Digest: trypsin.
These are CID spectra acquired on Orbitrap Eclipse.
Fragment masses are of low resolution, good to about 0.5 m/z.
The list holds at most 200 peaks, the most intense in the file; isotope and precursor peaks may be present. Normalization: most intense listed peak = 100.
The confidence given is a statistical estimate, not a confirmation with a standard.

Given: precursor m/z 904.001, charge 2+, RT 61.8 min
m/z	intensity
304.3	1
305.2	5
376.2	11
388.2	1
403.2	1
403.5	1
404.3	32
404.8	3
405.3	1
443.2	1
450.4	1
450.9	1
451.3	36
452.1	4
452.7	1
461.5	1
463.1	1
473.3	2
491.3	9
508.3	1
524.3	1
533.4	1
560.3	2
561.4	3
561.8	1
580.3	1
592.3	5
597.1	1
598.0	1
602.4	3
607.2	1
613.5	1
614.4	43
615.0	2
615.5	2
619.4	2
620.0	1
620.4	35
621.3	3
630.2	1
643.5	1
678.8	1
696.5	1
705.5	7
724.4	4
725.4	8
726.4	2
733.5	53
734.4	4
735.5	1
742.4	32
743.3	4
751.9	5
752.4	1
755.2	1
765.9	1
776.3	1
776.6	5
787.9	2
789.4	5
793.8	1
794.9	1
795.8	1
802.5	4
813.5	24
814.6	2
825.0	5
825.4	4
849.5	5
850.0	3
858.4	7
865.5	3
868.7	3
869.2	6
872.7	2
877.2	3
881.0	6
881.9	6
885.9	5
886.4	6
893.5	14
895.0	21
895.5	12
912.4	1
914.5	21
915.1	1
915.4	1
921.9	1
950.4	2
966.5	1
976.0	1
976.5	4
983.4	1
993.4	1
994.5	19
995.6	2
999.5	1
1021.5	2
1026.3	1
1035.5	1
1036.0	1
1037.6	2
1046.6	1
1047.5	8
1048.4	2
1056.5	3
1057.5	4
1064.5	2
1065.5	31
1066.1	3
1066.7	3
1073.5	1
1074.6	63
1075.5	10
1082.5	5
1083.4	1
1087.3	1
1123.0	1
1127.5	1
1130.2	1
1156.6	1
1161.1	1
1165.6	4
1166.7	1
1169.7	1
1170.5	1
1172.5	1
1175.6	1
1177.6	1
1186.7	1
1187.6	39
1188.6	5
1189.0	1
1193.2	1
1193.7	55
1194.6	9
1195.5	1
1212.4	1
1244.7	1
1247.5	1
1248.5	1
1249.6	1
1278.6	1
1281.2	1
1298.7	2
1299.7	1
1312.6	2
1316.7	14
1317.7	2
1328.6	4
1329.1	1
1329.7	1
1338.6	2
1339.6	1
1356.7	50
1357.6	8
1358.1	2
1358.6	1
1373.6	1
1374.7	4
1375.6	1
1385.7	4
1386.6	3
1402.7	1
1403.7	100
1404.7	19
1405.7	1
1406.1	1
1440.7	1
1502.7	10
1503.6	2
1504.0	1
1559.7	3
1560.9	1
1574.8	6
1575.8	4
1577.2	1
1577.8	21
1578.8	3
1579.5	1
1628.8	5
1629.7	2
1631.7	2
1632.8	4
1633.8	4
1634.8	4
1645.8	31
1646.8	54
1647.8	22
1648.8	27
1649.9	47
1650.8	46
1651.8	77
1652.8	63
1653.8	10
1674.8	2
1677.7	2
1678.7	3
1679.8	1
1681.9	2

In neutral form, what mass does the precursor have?
Taking the proton mass 1.00728 off the m/z and then multiplying by 2 gives 1805.987 Da.

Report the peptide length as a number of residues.
10 amino acid residues.

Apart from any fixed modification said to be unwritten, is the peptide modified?
Yes. Reportable: a TMTpro tag on the N-terminus, carbamidomethylation on C5 and a TMTpro tag on K10.

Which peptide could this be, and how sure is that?
(tmtpro)-VSEIC(cam)TAQYK(tmtpro)
Chance of being right: 0.99
Alternatives: none close

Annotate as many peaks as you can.
1403.7: y9, 1074.6: y6, 1193.7: b8, 733.5: b4, 1356.7: b9, 614.4: y2, 1187.6: y7, 451.3: y1, 620.4: b3, 742.4: y3, 404.3: b1, 1065.5: b7, 813.5: y4, 914.5: y5, 895.0: precursor-H2O^2, 1404.7: y9 M+1, 994.5: b6, 893.5: b5, 1316.7: y8, 376.2: a1, 1075.5: y6 M+1, 491.3: b2, 1194.6: b8 M+1, 725.4: y3-NH3, 1357.6: b9 M+1, 1047.5: b7-H2O, 705.5: a4, 592.3: a3, 1188.6: y7 M+1, 1165.6: a8, 734.4: b4 M+1, 724.4: y3-H2O, 976.5: b6-H2O, 1385.7: y9-H2O, 1057.5: y6-NH3, 743.3: y3 M+1, 1056.5: y6-H2O, 621.3: b3 M+1, 865.5: a5, 602.4: b3-H2O, 814.6: y4 M+1, 1037.6: a7, 995.6: b6 M+1, 1338.6: b9-H2O, 1317.7: y8 M+1, 1048.4: b7-H2O M+1, 726.4: y3-NH3 M+1, 1339.6: b9-H2O M+1

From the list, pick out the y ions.
y1, y2, y3, y4, y5, y6, y7, y8 and y9.

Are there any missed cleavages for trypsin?
No.